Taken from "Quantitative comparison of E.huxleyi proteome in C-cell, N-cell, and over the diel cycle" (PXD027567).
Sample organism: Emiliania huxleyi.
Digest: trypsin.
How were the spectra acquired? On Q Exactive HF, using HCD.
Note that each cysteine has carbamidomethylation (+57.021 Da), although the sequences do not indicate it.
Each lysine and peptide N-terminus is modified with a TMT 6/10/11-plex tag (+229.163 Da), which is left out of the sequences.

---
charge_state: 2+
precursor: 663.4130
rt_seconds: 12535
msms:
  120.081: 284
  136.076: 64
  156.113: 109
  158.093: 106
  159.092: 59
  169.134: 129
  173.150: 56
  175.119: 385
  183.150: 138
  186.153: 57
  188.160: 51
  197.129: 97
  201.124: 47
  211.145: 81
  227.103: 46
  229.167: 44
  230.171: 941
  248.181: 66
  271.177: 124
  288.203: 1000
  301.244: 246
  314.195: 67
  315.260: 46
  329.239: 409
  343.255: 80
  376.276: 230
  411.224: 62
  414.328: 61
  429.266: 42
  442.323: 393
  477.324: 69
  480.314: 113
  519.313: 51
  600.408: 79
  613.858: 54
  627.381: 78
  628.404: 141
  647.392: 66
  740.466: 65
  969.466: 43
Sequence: VLWPVVDLR 0.99
Mods: only the fixed ones
Elemental formula: C61[13C]4H105N14[15N]O14
Precursor mass error: +3.4 ppm
Intensity explained: 67%
Backbone bonds with an ion: 5 of 8
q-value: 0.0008
From protein: Uncharacterized protein (EMIHUDRAFT_451667, R1DN57)
Organism: Emiliania huxleyi
Fragment assignments:
- y1, 175.12
- y2, 288.20
- b1, 329.24
- b2, 442.32
- b3, 628.40
- y1-NH3, 158.09
- y2-NH3, 271.18
- a1, 301.24
- a2, 414.33
- a3, 600.41
- PV-CO internal, 169.13
- PV internal, 197.13
- PVVD internal, 411.22
- W immonium, 159.09
- intact tag, 230.17